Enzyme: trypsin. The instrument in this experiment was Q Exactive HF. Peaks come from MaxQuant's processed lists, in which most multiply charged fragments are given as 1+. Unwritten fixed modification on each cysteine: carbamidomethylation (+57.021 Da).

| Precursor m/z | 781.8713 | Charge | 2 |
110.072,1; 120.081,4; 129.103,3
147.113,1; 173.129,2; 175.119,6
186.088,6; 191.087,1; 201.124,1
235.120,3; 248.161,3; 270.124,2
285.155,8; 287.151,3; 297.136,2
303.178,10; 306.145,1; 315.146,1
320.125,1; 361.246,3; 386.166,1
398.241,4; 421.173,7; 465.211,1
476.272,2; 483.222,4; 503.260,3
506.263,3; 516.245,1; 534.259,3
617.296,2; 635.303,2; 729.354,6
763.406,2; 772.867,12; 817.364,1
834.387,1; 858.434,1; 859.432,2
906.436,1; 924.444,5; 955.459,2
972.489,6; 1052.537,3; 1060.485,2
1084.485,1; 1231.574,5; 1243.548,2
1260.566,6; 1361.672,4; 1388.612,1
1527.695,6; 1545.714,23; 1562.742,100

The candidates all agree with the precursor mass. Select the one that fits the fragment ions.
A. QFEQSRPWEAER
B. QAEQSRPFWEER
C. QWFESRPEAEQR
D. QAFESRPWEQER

Best fit: C
Series b and y, matched ions: 2 for A, 2 for B, 9 for C and 2 for D.

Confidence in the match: secure, 99%
Peak labels: 1562.742: prec, 772.867: prec-H2O++, 303.178: y2, 729.354: y6, 1260.566: b10, 175.119: y1, 972.489: y8, 1231.574: y10-NH3, 120.081: immonium F, 287.151: a2, 503.260: y4, 955.459: y8-NH3, 1243.548: b10-NH3, 1060.485: b8, 297.136: b2-H2O, 817.364: b6-NH3, 315.146: b2, 834.387: b6